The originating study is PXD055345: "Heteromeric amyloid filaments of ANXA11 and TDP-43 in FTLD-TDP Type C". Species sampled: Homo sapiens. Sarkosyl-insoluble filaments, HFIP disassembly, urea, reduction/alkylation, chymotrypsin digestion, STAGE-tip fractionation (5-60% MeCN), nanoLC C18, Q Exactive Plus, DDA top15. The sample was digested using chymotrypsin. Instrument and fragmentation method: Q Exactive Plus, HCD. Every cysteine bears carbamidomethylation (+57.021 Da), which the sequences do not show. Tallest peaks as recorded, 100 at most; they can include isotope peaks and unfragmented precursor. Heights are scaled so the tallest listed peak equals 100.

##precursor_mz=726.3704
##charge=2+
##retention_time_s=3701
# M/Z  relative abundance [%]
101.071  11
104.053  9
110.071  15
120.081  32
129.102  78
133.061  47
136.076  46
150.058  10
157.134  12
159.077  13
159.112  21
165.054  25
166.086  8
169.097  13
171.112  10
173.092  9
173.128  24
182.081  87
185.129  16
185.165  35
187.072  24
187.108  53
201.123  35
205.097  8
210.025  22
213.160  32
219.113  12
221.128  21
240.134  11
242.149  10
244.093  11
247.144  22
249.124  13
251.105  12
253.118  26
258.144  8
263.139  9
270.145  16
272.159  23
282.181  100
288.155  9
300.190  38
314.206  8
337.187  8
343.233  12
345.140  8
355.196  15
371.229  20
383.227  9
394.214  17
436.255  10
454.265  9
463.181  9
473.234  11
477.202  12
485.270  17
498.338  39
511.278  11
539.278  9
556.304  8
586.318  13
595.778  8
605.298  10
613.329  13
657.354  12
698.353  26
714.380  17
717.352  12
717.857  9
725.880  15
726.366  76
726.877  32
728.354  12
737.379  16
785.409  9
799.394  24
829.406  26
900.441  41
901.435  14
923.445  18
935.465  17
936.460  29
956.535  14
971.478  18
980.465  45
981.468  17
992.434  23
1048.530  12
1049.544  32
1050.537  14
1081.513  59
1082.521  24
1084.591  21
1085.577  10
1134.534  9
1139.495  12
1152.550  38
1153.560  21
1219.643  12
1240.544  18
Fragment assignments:
* 101.071 = Imm-Q
* 136.076 = Imm-Y
* 159.112 = a2+
* 169.097 = b2-H2O+
* 182.081 = y1+
* 187.108 = b2+
* 244.093 = internal-GGE
* 253.118 = y2+
* 272.159 = internal-SLA
* 282.181 = b3-H2O+
* 300.190 = b3+
* 343.233 = a4+
* 345.140 = internal-TGGE
* 371.229 = b4+
* 454.265 = b5-H2O+
* 485.270 = internal-KLQD
* 586.318 = b7+
* 726.366 = p++
* 737.379 = y6+
* 923.445 = y8+
* 956.535 = b10+
* 980.465 = y9+
* 981.468 = y9+ isotope
* 1081.513 = y10+
* 1082.521 = y10+ isotope
* 1084.591 = b11+
* 1134.534 = y11-H2O+
* 1152.550 = y11+
* 1153.560 = y11+ isotope
Plausible peptides:
* VSLATGGEKLQDAY, 0.99
Mods: none
Precursor error: -2.8 ppm
Matched intensity: 41%
Bond coverage: 11 of 13
Neutral mass: 1450.726 Da
Stretches of unproven order: V1-S2, K9-L10